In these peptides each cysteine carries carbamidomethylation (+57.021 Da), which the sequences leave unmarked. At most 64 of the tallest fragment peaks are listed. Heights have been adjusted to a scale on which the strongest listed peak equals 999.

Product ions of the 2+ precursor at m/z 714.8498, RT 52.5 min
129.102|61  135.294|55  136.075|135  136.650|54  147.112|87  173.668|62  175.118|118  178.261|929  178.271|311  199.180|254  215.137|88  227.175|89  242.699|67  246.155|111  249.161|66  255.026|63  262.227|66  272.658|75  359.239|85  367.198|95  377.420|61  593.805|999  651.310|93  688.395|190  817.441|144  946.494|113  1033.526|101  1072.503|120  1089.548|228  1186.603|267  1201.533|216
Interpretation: [Acetyl]-AEPGSQESEILAR
Est. probability: 99%
Lower-ranked matches: none
Modifications: acetylation on the N-terminus | Elemental formula: C59H97N17O24 | Monoisotopic mass: 1427.6892 Da | Error: -2.9 ppm | Backbone bonds with an ion: 7 of 12 | Residues whose order the peaks leave open: A1-E2, G4-Q6, S8-I10
Peak annotations: 175.118 = y1 | 246.155 = y2 | 359.239 = y3 | 688.395 = y6 | 817.441 = y7 | 1089.548 = y10 | 1186.603 = y11 | 593.805 = y11^2

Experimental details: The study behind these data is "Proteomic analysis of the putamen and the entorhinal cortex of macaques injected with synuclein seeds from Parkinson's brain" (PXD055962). The sample: organism: Papio (baboon). The digestion used trypsin. Spectra were recorded on Orbitrap Fusion Lumos using HCD fragmentation.